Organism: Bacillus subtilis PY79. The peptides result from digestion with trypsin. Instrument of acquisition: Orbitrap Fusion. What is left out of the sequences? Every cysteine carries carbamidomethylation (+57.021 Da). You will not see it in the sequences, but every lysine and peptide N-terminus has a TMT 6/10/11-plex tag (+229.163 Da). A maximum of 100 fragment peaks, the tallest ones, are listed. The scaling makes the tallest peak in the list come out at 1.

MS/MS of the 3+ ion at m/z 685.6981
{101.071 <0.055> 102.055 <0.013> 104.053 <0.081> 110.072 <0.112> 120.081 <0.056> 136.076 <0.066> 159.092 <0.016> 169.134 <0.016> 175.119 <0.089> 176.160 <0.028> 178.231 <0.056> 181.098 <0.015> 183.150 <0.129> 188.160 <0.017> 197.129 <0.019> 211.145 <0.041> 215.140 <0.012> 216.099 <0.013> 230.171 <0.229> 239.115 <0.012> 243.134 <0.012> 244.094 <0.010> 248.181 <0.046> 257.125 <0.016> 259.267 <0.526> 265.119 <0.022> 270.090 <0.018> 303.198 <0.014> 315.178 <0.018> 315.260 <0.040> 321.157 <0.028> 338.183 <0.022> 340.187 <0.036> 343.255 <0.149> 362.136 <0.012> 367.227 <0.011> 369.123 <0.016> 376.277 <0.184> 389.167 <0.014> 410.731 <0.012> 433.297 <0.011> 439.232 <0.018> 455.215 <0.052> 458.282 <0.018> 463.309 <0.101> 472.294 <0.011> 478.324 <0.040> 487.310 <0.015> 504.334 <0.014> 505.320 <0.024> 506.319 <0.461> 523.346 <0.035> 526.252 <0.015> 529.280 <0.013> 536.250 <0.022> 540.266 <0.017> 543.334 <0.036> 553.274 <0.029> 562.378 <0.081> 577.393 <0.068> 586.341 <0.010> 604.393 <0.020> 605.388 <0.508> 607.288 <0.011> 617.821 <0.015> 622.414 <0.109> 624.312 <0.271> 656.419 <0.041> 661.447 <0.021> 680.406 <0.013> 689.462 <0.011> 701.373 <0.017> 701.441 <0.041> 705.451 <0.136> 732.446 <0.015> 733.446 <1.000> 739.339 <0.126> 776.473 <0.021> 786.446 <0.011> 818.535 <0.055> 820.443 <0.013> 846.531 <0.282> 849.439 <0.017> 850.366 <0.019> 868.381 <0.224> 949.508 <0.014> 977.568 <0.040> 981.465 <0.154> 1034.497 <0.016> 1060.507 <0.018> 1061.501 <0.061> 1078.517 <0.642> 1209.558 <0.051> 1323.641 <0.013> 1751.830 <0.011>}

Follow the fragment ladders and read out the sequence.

The precursor at m/z 685.6981 with charge 3+ has a neutral mass of 2054.072 Da.

Take water plus a proton (19.018) as the start and read the y series from the C-terminus:
y1 175.119: +156.101 = R
y2 338.183: +163.064 = Y
y3 439.232: +101.049 = T
y4 553.274: +114.042 = N
y5 624.312: +71.038 = A
y6 739.339: +115.027 = D
y7 868.381: +129.042 = E
y8 981.465: +113.084 = L/I
y9 1078.517: +97.052 = P
y10 1209.558: +131.041 = M
Last y ion to MH+: 845.52 = a stretch of undetermined residues

Beginning at a proton (1.007), read the b ions from the N-terminus:
b1 343.255: +342.248 = L/I with the terminal +229.16
b2 506.319: +163.064 = Y
b3 605.388: +99.069 = V
b4 733.446: +128.058 = Q
b5 846.531: +113.085 = L/I
b6 977.568: +131.037 = M

The peptide assignment is LYVQIMPLEDANTYR, for which the calculated mass is 2054.071 Da. The mass differences alone cannot distinguish L from I.

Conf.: 99%
Marked peaks: 101.071 -> imm Q | 102.055 -> imm E | 104.053 -> imm M | 136.076 -> imm Y | 175.119 -> y1 | 183.150 -> internal PL-CO | 211.145 -> internal PL | 215.140 -> internal LE-CO | 216.099 -> internal NT | 230.171 -> cleaved tag | 243.134 -> internal LE | 265.119 -> internal TY | 315.260 -> a1 | 321.157 -> y2-NH3 | 338.183 -> y2 | 340.187 -> internal PLE | 343.255 -> b1 | 439.232 -> y3 | 455.215 -> internal PLED | 478.324 -> a2 | 506.319 -> b2 | 526.252 -> internal PLEDA | 536.250 -> y4-NH3 | 553.274 -> y4 | 577.393 -> a3 | 605.388 -> b3 | 607.288 -> y5-NH3 | 624.312 -> y5 | 705.451 -> a4 | 733.446 -> b4 | 739.339 -> y6 | 818.535 -> a5 | 846.531 -> b5 | 850.366 -> y7-H2O | 868.381 -> y7 | 977.568 -> b6 | 981.465 -> y8 | 1060.507 -> y9-H2O | 1061.501 -> y9-NH3 | 1078.517 -> y9 | 1209.558 -> y10